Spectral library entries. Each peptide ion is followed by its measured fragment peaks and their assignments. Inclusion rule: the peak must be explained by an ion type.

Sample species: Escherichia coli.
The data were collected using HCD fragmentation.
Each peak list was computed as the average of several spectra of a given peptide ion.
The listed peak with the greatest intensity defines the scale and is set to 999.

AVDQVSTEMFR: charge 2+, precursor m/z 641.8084
101.072 45 Imm-Q
120.081 68 Imm-F
143.118 586 a2
158.093 27 y1-NH3
169.097 24 VS-H2O internal
171.113 348 b2
175.119 157 y1
187.108 61 VS internal
200.140 36 QV-CO internal
215.103 57 VD internal
228.135 30 QV internal
244.093 374 DQ internal
286.140 268 b3
305.161 47 y2-NH3
318.130 31 STE internal
322.188 54 y2
397.172 25 b4-NH3
414.198 112 b4
436.202 30 y3-NH3
453.228 121 y3
490.237 43 y8-H2O²⁺
513.268 31 b5
582.271 82 y4
683.318 154 y5
752.341 36 y6-H2O
753.329 26 y6-NH3
770.351 999 y6
869.419 459 y7
980.452 97 y8-NH3
997.477 160 y8
1094.494 27 y9-H2O
1095.481 47 y9-NH3
1112.505 404 y9
Estimated confidence: 99%

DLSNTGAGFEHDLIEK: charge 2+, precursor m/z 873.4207
120.081 140 Imm-F
129.102 247 y1-H2O
130.086 155 y1-NH3
147.113 220 y1
159.076 38 TG internal
184.072 34 SN-H2O internal
188.103 28 NT-CO internal
198.087 45 NT-H2O internal
201.123 999 a2
202.082 138 SN internal
211.107 33 b2-H2O
212.103 40 TGA-H2O internal
215.139 45 IE-CO internal
216.098 153 NT internal
229.118 380 b2
230.118 32 TGA internal
243.133 37 IE internal
249.098 37 EH-H2O internal
253.093 183 HD internal
258.145 258 y2-H2O
267.108 67 EH internal
273.119 31 NTG internal
276.156 173 y2
285.118 51 SNT-H2O internal
298.139 109 b3-H2O
303.129 73 SNT internal
316.149 75 b3
364.125 68 EHD-H2O internal
366.177 79 HDL internal
382.135 100 EHD internal
389.239 85 y3
412.182 34 b4-H2O
471.195 34 GFEH internal
479.262 53 HDLI internal
495.220 52 EHDL internal
502.323 97 y4
529.202 52 FEHD internal
531.239 40 b5
617.351 83 y5
658.827 40 y12²⁺
754.410 126 y6
755.402 42 y6 M+1
759.364 42 y14²⁺
883.445 90 y7
1087.542 170 y9
1158.576 67 y10
1215.599 176 y11
1244.515 41 b12
1316.647 80 y12
1357.594 33 b13
Estimated confidence: 99%

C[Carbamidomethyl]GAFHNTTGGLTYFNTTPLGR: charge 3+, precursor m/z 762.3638
175.119 182 y1
187.144 72 LT-CO internal
197.129 90 LT-H2O internal
215.139 86 LT internal
228.134 68 GGL internal
232.140 139 y2
237.123 204 TY-CO internal
254.150 73 GLT-H2O internal
262.118 69 FN internal
265.119 85 TY internal
272.159 155 GLT internal
289.095 121 b3
425.251 133 y4-NH3
442.277 759 y4
493.202 89 b10-H2O²⁺
502.206 137 b10²⁺
543.325 408 y5
573.221 104 b5
600.264 389 b12-H2O²⁺
609.269 204 b12²⁺
644.372 526 y6
687.267 96 b6
740.406 131 y7-H2O
741.392 242 y7-NH3
758.415 999 y7
887.468 126 y8-H2O
888.458 286 y8-NH3
889.358 68 b8
905.485 937 y8
946.384 74 b9
1003.400 430 b10
1051.522 107 y9-NH3
1068.547 395 y9
1088.488 134 a11
1116.488 257 b11
1169.596 235 y10
1199.525 313 b12-H2O
1217.535 172 b12
1362.596 76 b13-H2O
1380.600 74 b13
Estimated confidence: 99%